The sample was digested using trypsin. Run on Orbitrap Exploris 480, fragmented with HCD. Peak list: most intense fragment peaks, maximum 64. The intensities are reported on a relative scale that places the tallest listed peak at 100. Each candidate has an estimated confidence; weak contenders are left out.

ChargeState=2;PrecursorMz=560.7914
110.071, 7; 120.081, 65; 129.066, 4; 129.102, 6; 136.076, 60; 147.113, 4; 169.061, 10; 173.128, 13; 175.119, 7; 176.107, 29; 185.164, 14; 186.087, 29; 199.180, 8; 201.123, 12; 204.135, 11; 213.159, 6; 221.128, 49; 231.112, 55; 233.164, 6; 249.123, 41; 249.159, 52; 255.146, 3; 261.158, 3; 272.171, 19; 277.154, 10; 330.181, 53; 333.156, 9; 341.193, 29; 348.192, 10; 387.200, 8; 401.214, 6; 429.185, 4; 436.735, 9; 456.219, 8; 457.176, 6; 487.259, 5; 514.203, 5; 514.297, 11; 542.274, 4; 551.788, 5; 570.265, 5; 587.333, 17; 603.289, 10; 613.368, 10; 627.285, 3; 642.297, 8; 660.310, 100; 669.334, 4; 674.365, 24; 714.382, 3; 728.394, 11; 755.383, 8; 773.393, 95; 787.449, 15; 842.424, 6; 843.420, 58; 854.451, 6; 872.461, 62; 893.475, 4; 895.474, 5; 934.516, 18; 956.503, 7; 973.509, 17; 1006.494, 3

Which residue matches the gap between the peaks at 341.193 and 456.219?
Taking the difference yields 115.026, in agreement with aspartate (D), residue mass 115.027.

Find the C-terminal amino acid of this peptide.
Lysine, symbol K.

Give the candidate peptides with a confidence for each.
FTVLGFDHGK
Posterior probability: 0.99
Other candidates: none in contention

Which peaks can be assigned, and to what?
{"y6": 660.310, "y7": 773.393, "Imm-F": 120.081, "y8": 872.461, "b2-H2O": 231.112, "b3-H2O": 330.181, "a2": 221.128, "b2": 249.123, "y3": 341.193, "y9": 973.509, "internal VL-CO": 185.164, "internal TV-CO": 173.128, "internal TV": 201.123, "y2": 204.135, "b3": 348.192, "y5": 603.289, "y8++": 436.735, "y4": 456.219, "y7-H2O": 755.383, "y7++": 387.200, "y6-H2O": 642.297, "Imm-H": 110.071, "y1-H2O": 129.102, "internal VL": 213.159, "y8-H2O": 854.451, "precursor-H2O++": 551.788, "y9++": 487.259, "y1": 147.113}

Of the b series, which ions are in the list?
b2 and b3.